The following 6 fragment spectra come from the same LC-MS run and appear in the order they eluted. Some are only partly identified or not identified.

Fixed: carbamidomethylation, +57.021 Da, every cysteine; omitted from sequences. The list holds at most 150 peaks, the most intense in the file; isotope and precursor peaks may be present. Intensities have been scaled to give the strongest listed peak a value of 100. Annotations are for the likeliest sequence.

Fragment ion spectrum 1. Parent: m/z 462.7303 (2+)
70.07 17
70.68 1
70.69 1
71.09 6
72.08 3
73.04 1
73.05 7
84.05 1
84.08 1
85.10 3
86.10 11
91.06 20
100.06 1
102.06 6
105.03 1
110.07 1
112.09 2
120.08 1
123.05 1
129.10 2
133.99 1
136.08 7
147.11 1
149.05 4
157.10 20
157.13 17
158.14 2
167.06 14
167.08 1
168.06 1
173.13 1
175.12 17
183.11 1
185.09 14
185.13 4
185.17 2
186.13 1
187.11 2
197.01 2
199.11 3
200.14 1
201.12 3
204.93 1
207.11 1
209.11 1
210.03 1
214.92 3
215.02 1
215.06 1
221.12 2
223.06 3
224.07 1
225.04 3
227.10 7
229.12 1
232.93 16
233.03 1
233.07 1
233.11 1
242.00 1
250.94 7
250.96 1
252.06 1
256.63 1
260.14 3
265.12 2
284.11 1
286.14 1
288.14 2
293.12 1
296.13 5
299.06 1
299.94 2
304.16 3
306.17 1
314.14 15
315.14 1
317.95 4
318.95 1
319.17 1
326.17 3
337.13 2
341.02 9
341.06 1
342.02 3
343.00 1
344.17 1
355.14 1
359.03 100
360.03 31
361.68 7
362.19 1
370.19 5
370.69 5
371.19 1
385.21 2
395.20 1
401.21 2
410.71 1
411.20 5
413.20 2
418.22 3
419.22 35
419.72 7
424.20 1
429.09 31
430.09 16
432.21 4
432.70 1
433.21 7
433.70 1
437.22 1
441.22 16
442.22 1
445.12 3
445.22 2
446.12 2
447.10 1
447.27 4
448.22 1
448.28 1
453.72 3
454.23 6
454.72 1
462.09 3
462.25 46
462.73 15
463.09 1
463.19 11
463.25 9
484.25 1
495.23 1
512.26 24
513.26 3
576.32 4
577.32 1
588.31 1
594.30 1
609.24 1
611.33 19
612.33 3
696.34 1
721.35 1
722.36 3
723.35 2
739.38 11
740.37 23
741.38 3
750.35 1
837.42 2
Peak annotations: no assignments
Suggested sequence: not identified

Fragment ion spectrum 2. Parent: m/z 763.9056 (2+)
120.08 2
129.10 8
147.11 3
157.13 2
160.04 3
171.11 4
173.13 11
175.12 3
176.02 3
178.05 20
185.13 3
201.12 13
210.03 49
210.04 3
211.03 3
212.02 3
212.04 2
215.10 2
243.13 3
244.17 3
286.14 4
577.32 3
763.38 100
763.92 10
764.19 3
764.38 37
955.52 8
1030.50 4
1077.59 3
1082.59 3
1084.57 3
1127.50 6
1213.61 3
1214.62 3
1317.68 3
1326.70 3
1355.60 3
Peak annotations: y1 (147.11); y2 (244.17); y9 (955.52); y10 (1084.57); y11 (1213.61); y12 (1326.70); b2 (201.12); y1-H2O (129.10); a2 (173.13); p++ (763.92); y11 isotope (1214.62)
Suggested sequence: TVLEEGAQIVENPK (90%)

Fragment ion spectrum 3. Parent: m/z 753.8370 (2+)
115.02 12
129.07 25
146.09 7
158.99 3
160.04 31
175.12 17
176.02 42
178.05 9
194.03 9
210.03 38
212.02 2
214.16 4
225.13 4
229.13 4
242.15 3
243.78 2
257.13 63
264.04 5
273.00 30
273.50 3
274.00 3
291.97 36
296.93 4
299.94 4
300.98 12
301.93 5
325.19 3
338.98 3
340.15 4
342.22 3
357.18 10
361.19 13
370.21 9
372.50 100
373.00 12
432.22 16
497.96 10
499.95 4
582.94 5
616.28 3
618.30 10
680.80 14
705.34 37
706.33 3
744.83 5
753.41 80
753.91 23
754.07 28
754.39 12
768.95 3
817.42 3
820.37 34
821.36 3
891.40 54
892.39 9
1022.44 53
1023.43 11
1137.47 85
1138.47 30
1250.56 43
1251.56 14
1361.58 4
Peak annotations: no assignments
Suggested sequence: unknown

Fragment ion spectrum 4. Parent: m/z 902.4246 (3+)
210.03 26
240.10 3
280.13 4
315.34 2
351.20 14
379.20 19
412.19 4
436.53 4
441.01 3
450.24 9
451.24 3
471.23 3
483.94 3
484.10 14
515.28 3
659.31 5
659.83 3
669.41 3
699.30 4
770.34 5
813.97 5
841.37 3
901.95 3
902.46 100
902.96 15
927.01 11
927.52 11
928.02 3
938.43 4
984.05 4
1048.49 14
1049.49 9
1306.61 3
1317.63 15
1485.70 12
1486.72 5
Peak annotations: no assignments
Suggested sequence: unknown

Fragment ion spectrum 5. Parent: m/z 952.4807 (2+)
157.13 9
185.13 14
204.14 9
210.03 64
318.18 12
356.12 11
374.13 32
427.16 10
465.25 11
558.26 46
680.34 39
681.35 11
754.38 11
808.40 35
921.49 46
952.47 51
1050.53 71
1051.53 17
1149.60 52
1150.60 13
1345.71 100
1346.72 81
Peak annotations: no assignments
Suggested sequence: no reliable match

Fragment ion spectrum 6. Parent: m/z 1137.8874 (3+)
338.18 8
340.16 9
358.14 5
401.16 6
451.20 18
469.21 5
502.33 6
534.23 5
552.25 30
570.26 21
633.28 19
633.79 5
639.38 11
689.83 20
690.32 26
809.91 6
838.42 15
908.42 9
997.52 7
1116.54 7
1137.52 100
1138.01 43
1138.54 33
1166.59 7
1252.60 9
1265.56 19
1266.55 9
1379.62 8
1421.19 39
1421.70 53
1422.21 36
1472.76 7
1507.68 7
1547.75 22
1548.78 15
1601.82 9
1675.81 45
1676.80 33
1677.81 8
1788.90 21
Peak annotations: y4 (502.33); y5 (639.38); y14 (1547.75); y15++ (809.91); y16 (1675.81); y16++ (838.42); y17 (1788.90); y27++ (1421.19); b5 (469.21); b6 (570.26); b10 (908.42); b13 (1265.56); b5-H2O (451.20); b6-H2O (552.25); int(PGGQ) (340.16); int(PME) (358.14); y27++ isotope (1421.70); y27++ 2nd isotope (1422.21); y16 isotope (1676.80); y16 2nd isotope (1677.81)
Suggested sequence: EPGGQTPGPSPMELMLIGAGGCSAYDVVHILEK at M+1 (90%)

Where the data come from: The proteins had been digested by trypsin. Recorded on Q Exactive.